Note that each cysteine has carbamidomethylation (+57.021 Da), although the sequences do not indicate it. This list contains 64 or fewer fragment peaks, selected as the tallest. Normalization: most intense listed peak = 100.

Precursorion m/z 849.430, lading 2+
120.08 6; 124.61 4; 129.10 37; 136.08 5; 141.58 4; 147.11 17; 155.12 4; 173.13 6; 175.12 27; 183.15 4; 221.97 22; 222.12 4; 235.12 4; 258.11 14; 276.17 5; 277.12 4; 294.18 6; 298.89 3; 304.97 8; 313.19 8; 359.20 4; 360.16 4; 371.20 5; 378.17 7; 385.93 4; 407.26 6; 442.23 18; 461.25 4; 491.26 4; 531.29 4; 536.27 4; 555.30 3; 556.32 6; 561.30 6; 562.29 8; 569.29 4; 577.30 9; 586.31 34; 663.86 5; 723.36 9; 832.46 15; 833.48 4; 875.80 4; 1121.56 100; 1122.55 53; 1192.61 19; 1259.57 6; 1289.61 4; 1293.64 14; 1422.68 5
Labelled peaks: F immonium (120.08); y(1) (175.12); int. HP (235.12); b(2) (276.17); int. FE (277.12); int. PGMIH (536.27); y(5)-NH3 (569.29); b(5) (577.30); y(5) (586.31); y(6) (723.36); y(10) (1121.56); y(11) (1192.61); y(12) (1293.64); y(13) (1422.68)
Ranked matches:
#1 KFETAPGMIHPGAWR | almost certain, 99%
Modified residues: none | Chemical formula: C78H116N22O19S | Matched intensity: 43% | Bond coverage: 7 of 14 | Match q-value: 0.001 | From protein: Isoform 5 of Ubiquitin-associated protein 2-like (Ubap2l, Q80X50-5) | Position in protein: 249-263 | Protein's organism: Mus musculus | Precursor neutral mass: 1696.845 Da | Stretches of unproven order: K1-F2, P6-I9, P11-W14

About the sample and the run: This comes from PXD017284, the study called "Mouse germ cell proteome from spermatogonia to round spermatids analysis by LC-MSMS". Source species: Mus musculus. Recorded for this sample: material: male germ cells; fraction: fraction 5. The digestion used trypsin. Fragmentation: HCD; instrument: Q Exactive HF.